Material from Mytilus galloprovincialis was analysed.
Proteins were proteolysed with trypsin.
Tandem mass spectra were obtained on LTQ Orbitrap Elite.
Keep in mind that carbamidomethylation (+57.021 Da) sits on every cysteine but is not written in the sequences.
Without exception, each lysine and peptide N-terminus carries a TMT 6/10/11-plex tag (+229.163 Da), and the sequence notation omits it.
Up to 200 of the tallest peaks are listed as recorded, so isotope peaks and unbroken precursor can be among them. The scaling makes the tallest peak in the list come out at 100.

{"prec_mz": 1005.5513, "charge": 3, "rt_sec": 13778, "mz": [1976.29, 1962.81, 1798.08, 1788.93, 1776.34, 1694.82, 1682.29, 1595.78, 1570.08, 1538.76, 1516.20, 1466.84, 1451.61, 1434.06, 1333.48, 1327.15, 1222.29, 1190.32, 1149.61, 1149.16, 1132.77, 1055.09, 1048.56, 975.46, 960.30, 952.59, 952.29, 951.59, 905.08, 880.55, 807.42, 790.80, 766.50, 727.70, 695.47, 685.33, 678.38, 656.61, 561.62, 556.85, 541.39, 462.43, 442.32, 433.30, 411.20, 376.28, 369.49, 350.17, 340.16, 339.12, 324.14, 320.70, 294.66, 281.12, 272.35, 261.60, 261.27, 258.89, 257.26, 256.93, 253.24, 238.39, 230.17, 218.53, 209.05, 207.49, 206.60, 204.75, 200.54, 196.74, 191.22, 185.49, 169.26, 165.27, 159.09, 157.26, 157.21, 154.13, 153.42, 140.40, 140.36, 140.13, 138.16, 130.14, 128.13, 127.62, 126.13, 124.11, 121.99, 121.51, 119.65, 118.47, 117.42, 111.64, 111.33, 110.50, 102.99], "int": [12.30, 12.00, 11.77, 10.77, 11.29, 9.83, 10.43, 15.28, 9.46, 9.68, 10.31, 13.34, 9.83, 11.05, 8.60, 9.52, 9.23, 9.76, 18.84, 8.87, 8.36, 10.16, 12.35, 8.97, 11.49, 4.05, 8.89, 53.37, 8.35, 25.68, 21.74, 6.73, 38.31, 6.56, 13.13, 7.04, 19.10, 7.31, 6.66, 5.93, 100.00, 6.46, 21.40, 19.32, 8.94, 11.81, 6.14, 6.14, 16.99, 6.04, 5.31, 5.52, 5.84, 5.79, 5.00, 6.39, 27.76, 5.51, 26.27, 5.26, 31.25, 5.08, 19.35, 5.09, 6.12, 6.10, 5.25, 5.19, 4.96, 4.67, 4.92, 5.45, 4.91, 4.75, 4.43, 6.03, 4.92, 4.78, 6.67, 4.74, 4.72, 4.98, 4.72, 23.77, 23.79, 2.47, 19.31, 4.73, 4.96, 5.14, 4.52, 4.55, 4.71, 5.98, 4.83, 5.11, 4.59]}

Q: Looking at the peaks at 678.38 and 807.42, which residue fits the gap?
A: The gap amounts to 129.04; the matching residue is glutamate (E) at residue mass 129.04.

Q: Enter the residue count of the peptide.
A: A total of 25 residues.

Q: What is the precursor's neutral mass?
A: The neutral mass is 3013.632 Da, from (m/z − 1.00728) × 3.

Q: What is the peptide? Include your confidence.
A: VLVPGANAVAVTVGDSWTQLENMGK
Est. probability: 99%
Other contenders: none

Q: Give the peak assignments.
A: y1 (376.28), y2 (433.30), y4 (678.38), y5 (807.42), y7 (1048.56), y8 (1149.61), b2 (442.32), b3 (541.39), b5 (695.47), b6 (766.50), b7 (880.55), b8 (951.59), int(PGAN) (340.16), int(PGANA) (411.20), imm. W (159.09), cleaved tag (230.17), reporter (126.13), reporter (128.13), reporter (130.14), b8 isotope (952.59)

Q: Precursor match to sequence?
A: Taking 1005.5510 as the calculated m/z, the error equals +0.3 ppm.

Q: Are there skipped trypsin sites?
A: No.